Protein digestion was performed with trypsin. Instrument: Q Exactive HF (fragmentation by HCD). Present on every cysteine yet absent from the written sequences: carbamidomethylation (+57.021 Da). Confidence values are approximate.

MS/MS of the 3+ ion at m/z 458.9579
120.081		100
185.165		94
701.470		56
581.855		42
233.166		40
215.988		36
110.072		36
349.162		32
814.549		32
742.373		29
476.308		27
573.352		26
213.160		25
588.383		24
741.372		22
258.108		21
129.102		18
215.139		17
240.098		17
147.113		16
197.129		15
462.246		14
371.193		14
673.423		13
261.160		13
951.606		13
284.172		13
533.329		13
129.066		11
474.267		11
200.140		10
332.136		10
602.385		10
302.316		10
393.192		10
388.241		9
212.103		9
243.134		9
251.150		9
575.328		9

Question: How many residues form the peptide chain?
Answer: The peptide is 12 residues long.

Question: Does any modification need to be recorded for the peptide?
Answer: No reportable modification.

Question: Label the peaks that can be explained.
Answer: {"147.113": "y1 +K", "588.383": "y5", "701.470": "y6 +L", "814.549": "y7 +I", "951.606": "y8 +H", "476.308": "y8(2+)", "533.329": "y9(2+) +N", "581.855": "y10(2+) +P", "388.241": "y10(3+)", "213.160": "b2 +IV", "129.102": "y1-18", "200.140": "y3-17(2+)", "185.165": "a2", "197.129": "internal VP", "212.103": "internal PN", "215.139": "internal LT", "251.150": "internal HI", "349.162": "internal PNH", "462.246": "internal PNHI", "575.328": "internal PNHIL", "110.072": "imm. H"}

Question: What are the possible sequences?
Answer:
1. IVPNHILTALRK | 99%